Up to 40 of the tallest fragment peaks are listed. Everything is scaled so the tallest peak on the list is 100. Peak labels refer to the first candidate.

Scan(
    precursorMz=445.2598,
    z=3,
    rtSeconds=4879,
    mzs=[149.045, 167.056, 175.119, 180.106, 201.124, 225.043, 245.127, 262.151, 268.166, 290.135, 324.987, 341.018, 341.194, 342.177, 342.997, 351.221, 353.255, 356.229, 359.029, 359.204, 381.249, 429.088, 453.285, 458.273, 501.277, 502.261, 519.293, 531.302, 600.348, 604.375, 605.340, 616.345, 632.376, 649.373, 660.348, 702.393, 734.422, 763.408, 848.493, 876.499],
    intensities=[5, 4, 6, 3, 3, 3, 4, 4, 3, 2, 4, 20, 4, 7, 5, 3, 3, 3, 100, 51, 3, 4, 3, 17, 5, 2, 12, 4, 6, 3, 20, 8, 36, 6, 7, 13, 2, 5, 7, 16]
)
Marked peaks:
- y1, 175.119
- y2, 262.151
- y3, 359.204
- y3 2+, 180.106
- y4, 458.273
- y5, 605.340
- y6, 702.393
- b3, 356.229
- b4, 519.293
- b5, 632.376
- b7, 876.499
- y2-NH3, 245.127
- y3-H2O, 341.194
- y3-NH3, 342.177
- b4-H2O, 501.277
- b4-NH3, 502.261
Proposed sequence: NLKYLPFVPSR
Estimated probability: 99%
PTMs: none
Calculated mass: 1332.7554 Da
Cleavages seen: 8 of 10
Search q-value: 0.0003
Protein's organism: Mus musculus
Measured neutral mass: 1332.758 Da

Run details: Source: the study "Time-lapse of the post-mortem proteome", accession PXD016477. The sample derives from Mus musculus. Recorded for this sample: strain: CBB6F1; material: mandible (dentary); genotype: wild type; treatment: post-mortem at 21 °C; time: 24 h post-mortem. Peptides were generated by digestion with trypsin. The mass spectrometer used for acquisition was Q Exactive.